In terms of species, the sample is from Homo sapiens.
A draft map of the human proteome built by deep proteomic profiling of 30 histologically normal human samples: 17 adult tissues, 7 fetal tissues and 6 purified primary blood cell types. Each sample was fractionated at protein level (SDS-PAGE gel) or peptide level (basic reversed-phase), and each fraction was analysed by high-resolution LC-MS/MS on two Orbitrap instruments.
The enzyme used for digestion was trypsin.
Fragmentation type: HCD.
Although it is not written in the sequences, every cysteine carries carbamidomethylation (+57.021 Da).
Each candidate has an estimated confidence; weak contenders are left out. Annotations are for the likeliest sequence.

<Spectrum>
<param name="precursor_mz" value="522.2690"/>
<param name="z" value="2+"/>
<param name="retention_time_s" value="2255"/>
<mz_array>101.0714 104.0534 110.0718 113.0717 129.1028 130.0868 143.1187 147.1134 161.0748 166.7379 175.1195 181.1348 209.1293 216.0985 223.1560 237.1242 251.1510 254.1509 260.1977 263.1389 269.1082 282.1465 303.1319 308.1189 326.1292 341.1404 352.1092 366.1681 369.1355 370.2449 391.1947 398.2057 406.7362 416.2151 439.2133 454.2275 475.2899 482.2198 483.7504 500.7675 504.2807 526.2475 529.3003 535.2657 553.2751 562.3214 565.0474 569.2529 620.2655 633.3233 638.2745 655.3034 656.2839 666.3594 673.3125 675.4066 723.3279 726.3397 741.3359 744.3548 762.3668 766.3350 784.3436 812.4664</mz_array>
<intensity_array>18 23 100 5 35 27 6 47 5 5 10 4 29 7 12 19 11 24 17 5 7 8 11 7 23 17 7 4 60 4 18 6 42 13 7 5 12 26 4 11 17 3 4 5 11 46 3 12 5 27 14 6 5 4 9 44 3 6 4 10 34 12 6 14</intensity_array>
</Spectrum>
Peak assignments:
* 147.1134 = y1
* 260.1977 = y2
* 475.2899 = y4
* 562.3214 = y5
* 675.4066 = y6
* 812.4664 = y7
* 406.7362 = y7²⁺
* 369.1355 = b3
* 482.2198 = b4
* 569.2529 = b5
* 656.2839 = b6
* 784.3436 = b7
* 129.1028 = y1-H2O
* 130.0868 = y1-NH3
* 370.2449 = y3-H2O
* 638.2745 = b6-H2O
* 766.3350 = b7-H2O
* 341.1404 = a3
* 454.2275 = a4
* 216.0985 = int(SQ)
* 223.1560 = int(HI-CO)
* 251.1510 = int(HI)
* 269.1082 = int(MH)
* 303.1319 = int(SSQ)
* 416.2151 = int(ISSQ)
* 101.0714 = immonium Q
* 104.0534 = immonium M
* 110.0718 = immonium H
Possible sequences:
* (carb)-GMHISSQIK | almost certain
Mods: carbamylation on the N-terminus; Elemental formula: C43H74N14O14S; Theoretical neutral mass: 1042.5230 Da; Mass error: +0.5 ppm; Share of listed intensity explained: 64%; Protein: Titin (TTN, Q8WZ42); Organism: Homo sapiens; Observed mass: 1042.523 Da